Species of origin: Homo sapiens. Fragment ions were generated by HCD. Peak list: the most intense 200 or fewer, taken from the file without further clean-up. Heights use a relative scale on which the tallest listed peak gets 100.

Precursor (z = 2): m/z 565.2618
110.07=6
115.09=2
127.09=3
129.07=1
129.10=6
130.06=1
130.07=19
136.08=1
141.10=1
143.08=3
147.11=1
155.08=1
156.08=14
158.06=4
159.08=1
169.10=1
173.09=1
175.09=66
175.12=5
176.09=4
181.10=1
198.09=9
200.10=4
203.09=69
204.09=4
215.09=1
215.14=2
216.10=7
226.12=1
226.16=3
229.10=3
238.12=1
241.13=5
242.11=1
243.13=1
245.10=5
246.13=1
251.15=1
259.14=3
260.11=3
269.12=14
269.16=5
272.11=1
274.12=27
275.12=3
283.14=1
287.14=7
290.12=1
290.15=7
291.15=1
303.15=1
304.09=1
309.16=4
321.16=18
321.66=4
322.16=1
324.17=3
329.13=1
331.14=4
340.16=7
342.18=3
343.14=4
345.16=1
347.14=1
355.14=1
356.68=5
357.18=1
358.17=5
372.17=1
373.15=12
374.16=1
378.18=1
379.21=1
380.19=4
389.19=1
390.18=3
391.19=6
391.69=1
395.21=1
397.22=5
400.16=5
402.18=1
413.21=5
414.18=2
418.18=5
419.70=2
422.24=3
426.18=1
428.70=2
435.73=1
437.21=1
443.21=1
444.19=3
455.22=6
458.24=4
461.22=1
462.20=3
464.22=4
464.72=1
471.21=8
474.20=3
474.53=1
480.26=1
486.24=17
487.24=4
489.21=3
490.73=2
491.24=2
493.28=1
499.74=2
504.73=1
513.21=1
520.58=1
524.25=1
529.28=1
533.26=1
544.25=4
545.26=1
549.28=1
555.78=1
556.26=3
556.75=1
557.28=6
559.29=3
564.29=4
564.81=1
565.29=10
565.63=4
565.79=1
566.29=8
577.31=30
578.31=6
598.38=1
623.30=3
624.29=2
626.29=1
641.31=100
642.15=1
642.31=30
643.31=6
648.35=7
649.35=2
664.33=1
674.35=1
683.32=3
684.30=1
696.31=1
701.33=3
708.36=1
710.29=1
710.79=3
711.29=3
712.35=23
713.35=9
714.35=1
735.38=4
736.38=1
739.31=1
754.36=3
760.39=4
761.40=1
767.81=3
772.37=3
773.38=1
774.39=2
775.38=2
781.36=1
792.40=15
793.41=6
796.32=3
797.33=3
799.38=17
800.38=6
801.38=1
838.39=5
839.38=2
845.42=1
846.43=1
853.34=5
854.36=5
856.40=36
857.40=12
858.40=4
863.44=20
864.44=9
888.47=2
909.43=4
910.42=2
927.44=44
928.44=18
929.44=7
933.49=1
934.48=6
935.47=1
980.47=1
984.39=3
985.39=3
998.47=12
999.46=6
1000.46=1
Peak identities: 156.08 -> y1 +H, 269.16 -> y2 +L, 397.22 -> y3 +Q, 544.25 -> y4 +M[+15.9949], 641.31 -> y5 +P, 321.16 -> y5(2+), 712.35 -> y6 +A, 356.68 -> y6(2+), 799.38 -> y7 +S, 856.40 -> y8 +G, 428.70 -> y8(2+), 927.44 -> y9 +A, 464.22 -> y9(2+), 998.47 -> y10 +A, 499.74 -> y10(2+), 203.09 -> b2 +MA, 274.12 -> b3 +A, 331.14 -> b4 +G, 418.18 -> b5 +S, 489.21 -> b6 +A, 251.15 -> y2-H2O, 379.21 -> y3-H2O, 380.19 -> y3-NH3, 480.26 -> y4-CH4SO, 577.31 -> y5-CH4SO, 648.35 -> y6-CH4SO, 735.38 -> y7-CH4SO, 781.36 -> y7-H2O, 391.19 -> y7-H2O(2+), 792.40 -> y8-CH4SO, 838.39 -> y8-H2O, 839.38 -> y8-NH3, 419.70 -> y8-H2O(2+), 863.44 -> y9-CH4SO, 909.43 -> y9-H2O, 455.22 -> y9-H2O(2+), 934.48 -> y10-CH4SO, 980.47 -> y10-H2O, 490.73 -> y10-H2O(2+), 400.16 -> b5-H2O, 471.21 -> b6-H2O, 175.09 -> a2, 246.13 -> a3, 303.15 -> a4, 461.22 -> a6, 533.26 -> precursor-CH4SO(2+), 556.26 -> precursor-H2O(2+), 556.75 -> precursor-NH3(2+), 115.09 -> internal AA-CO, 129.07 -> internal AG, 141.10 -> internal AP-CO, 143.08 -> internal AA, 159.08 -> internal SA, 169.10 -> internal AP, 198.09 -> internal AGS-H2O, 200.10 -> internal AAG, 216.10 -> internal AGS, 245.10 -> internal PM[+15.9949], 287.14 -> internal AAGS, 373.15 -> internal PM[+15.9949]Q, 389.19 -> internal M[+15.9949]QL, 444.19 -> internal APM[+15.9949]Q, 486.24 -> internal PM[+15.9949]QL, 110.07 -> imm. H, 176.09 -> a2+i, 204.09 -> b2+i, 275.12 -> b3+i, 321.66 -> y5(2+)+i, 357.18 -> y6(2+)+i, 374.16 -> internal PM[+15.9949]Q+i, 391.69 -> y7-H2O(2+)+i, 464.72 -> y9(2+)+i, 487.24 -> internal PM[+15.9949]QL+i, 491.24 -> y10-H2O(2+)+i, 545.26 -> y4+i, 578.31 -> y5-CH4SO+i, 642.31 -> y5+i, 649.35 -> y6-CH4SO+i, 713.35 -> y6+i, 714.35 -> y6+2i, 736.38 -> y7-CH4SO+i, 793.41 -> y8-CH4SO+i, 800.38 -> y7+i, 801.38 -> y7+2i, 857.40 -> y8+i, 858.40 -> y8+2i, 864.44 -> y9-CH4SO+i, 928.44 -> y9+i, 929.44 -> y9+2i
Proposed peptide: MAAGSAPM[+15.9949]QLH
Assignment confidence: very strong, 99%
Modifications: oxidation on M8; Molecular formula: C46H76N14O15S2; Error: +3.0 ppm; Matched intensity: 74%; Bond coverage: 10 of 10